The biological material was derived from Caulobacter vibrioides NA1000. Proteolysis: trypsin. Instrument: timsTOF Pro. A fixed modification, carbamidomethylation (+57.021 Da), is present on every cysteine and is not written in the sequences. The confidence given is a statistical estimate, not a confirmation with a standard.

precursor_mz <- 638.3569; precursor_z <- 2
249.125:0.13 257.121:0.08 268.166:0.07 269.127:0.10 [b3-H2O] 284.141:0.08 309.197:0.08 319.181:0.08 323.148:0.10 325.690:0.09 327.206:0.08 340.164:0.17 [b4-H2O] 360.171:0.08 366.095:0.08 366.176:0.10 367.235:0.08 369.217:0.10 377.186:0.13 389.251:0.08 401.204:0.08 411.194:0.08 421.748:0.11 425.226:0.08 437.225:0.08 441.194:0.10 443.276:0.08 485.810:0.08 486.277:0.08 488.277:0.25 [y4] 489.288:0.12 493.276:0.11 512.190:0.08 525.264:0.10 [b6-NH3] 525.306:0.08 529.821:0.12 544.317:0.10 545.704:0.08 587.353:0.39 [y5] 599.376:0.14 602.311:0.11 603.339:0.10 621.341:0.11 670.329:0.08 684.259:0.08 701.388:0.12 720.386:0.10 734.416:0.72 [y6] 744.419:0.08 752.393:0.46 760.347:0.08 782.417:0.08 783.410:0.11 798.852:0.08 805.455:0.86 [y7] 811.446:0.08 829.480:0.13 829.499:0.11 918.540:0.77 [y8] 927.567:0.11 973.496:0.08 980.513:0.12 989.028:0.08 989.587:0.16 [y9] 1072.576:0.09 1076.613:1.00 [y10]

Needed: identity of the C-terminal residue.
Arginine (R).

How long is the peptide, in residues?
Length: 12 residues.

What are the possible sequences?
AQSALAFVAELR - 99%